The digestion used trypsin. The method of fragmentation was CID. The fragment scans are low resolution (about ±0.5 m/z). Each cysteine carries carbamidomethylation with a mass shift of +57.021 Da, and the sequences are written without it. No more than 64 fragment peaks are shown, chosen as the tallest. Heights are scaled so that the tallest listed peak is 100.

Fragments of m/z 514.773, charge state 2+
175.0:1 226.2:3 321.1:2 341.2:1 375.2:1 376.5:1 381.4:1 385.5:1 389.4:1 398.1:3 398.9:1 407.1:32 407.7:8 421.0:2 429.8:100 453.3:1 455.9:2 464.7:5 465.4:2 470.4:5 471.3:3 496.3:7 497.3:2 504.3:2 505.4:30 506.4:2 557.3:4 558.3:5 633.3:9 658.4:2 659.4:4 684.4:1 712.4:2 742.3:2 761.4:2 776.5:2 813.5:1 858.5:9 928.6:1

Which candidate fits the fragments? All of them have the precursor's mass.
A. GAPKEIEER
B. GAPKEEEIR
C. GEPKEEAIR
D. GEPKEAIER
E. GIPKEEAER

Answer: E
The b and y ions that match come to 2 for A, 2 for B, 1 for C, 1 for D and 8 for E.

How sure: confident
Peaks accounted for: 429.8 [y7²⁺] | 505.4 [parent-H2O²⁺] | 858.5 [y7] | 633.3 [y5]